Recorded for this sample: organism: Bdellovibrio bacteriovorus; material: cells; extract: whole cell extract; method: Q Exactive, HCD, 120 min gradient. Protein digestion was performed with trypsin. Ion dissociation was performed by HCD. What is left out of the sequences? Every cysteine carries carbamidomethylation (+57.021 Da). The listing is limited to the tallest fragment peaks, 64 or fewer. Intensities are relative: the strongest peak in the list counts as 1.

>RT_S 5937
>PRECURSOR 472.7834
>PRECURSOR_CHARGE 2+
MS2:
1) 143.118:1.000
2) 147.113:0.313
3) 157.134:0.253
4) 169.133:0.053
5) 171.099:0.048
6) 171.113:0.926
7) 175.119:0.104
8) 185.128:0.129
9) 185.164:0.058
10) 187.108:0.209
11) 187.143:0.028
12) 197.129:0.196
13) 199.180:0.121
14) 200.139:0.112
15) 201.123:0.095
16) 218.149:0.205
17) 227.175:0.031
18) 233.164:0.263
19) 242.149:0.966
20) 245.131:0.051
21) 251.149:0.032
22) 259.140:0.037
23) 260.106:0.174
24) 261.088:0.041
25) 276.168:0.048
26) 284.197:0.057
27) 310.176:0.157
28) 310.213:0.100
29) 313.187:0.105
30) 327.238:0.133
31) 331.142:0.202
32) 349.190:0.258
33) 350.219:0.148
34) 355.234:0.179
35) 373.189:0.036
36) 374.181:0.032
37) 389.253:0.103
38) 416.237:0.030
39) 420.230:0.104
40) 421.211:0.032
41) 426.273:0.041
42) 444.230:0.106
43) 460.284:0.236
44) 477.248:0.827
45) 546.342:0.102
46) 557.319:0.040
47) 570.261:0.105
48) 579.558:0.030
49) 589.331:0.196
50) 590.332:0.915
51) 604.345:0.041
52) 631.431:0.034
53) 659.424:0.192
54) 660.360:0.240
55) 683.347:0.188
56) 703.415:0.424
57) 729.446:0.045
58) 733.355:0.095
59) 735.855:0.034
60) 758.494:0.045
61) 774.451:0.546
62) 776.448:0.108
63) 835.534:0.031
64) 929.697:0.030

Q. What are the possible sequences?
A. GLALIGAMAK - 99%

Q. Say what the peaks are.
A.
- y1, 147.113
- y2, 218.149
- y3, 349.190
- y4, 420.230
- y5, 477.248
- y6, 590.332
- y7, 703.415
- y8, 774.451
- b2, 171.113
- b3, 242.149
- b4, 355.234
- y2-H2O, 200.139
- y2-NH3, 201.123
- a2, 143.118
- a4, 327.238
- internal LA-CO, 157.134
- internal LA, 185.128
- internal LI-CO, 199.180
- internal LI, 227.175
- internal GAM, 260.106
- internal LIG, 284.197
- internal GAMA, 331.142
- internal IGAM, 373.189
Further peaks fit a co-eluting peptide: VLHPVLVAEALTR (3+), giving y1 175.119, y2 276.168, b3 350.219, y4 460.284, b5 546.342, y5 589.331, b6 659.424, b7 758.494